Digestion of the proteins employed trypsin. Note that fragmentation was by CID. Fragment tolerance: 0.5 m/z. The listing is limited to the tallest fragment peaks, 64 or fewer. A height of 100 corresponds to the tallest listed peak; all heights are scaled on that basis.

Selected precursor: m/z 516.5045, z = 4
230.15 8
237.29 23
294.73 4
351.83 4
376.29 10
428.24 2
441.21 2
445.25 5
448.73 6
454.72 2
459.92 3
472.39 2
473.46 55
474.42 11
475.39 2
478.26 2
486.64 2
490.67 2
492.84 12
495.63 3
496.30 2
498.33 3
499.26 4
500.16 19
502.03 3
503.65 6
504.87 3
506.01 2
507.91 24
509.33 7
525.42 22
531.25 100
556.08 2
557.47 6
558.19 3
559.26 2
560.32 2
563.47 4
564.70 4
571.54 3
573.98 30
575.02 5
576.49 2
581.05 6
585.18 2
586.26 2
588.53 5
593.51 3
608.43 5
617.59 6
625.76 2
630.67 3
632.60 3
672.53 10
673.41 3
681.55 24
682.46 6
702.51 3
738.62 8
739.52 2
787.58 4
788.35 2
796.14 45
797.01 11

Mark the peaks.
237.29: y2(2+), 376.29: y1, 473.46: y2, 474.42: y2 isotope, 492.84: b11(3+), 531.25: b12(3+), 588.53: y3, 672.53: b10-H2O(2+), 681.55: b10(2+), 702.51: y4, 738.62: b11(2+), 796.14: b12(2+)

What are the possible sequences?
  HFHYWFVESQNDPK[TMT6plex], probability 0.99

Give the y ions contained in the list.
y1, y2, y3 and y4.

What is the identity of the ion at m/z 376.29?
What appears at m/z 376.29 is y1, namely the last residue (K), charge 1+.

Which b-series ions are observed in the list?
b10, b11 and b12.

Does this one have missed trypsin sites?
No site was missed.